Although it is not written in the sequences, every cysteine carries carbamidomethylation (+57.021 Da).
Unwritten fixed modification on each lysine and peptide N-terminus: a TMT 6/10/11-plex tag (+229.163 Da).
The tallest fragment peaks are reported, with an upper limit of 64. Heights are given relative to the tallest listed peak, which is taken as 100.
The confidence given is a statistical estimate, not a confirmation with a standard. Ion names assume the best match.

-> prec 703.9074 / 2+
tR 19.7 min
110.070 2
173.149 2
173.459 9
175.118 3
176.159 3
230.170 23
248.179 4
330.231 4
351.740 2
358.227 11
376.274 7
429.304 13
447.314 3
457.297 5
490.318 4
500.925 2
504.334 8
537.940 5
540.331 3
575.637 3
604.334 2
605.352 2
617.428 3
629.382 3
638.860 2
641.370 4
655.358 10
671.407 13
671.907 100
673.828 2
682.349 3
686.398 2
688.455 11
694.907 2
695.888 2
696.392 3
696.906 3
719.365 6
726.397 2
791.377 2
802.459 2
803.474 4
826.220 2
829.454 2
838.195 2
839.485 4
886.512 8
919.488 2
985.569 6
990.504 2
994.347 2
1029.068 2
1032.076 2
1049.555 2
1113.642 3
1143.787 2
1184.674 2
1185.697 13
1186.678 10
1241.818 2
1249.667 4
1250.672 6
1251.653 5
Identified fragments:
671.91	prec-CH4SO++
230.17	intact tag
429.30	a2+
688.46	y5+
358.23	b1+
655.36	b4-CH4SO+
504.33	y3+
376.27	y1+
719.37	b4+
457.30	b2+
330.23	a1+
803.47	y6+
839.49	b6-CH4SO+
447.31	y2+
540.33	b3-CH4SO+
617.43	y4+
694.91	prec-H2O++
726.40	b5-CH4SO+
604.33	b3+
Leading candidate: QVM(+15.99)DALGAK
Reliability: secure, 99%
Modified residues: oxidation on M3; Chemical formula: C55[13C]8H109N13[15N]2O18S; Mass error: -0.2 ppm; Share of listed intensity explained: 58%; Backbone bonds with an ion: 8 of 8; Neutral mass: 1405.800 Da

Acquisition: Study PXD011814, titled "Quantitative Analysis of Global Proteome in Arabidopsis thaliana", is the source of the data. The sample derives from Arabidopsis thaliana. Sample conditions: material: seedling. Protease used: trypsin. Instrument: Q Exactive; fragmentation: HCD.